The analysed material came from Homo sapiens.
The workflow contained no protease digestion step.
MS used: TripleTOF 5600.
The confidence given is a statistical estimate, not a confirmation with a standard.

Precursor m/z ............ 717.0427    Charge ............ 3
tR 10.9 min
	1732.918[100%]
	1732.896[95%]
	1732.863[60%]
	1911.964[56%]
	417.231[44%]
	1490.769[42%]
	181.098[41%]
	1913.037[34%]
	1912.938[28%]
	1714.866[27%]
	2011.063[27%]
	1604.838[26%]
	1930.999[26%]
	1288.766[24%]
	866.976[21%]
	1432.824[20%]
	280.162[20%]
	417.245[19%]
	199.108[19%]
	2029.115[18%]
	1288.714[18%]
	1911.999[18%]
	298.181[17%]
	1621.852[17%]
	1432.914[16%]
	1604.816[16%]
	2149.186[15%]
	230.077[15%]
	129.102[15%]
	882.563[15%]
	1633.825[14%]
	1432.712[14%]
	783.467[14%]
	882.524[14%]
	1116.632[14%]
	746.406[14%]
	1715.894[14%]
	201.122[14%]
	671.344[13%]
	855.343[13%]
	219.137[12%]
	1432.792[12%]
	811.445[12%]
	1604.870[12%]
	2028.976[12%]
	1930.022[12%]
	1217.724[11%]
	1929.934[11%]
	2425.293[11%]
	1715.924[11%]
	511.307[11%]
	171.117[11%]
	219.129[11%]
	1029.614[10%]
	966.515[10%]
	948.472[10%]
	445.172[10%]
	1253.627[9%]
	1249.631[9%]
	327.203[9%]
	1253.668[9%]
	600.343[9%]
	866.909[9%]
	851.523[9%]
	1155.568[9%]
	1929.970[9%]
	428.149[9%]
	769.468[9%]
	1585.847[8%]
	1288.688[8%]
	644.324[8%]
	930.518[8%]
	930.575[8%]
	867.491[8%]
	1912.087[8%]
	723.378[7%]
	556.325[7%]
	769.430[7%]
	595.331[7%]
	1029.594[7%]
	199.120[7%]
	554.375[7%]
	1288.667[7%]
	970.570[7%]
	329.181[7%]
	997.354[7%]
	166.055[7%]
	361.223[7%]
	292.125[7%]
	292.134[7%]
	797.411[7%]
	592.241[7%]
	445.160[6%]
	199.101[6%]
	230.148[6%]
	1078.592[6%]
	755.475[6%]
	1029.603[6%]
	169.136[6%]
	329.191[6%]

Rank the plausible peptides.
VPTKKSQIFSTASDNQPTVT
Posterior probability: 99%

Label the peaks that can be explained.
| m/z | ion |
|---|---|
| 169.14 | a2 |
| 201.12 | y2-18 |
| 219.14 | y2 |
| 280.16 | b3-18 |
| 298.18 | b3 |
| 327.20 | int PTK |
| 329.18 | int SQI |
| 417.23 | y4 |
| 445.17 | int SDNQ |
| 554.38 | b5 |
| 600.34 | b11-18^2 |
| 769.47 | b7 |
| 882.52 | b8 |
| 1029.61 | b9 |
| 1116.63 | b10 |
| 1288.71 | b12 |
| 1490.77 | b14 |
| 1604.84 | b15 |
| 1714.87 | b16-18 |
| 1715.89 | b16-17 |
| 1732.90 | b16 |
| 1931.00 | b18 |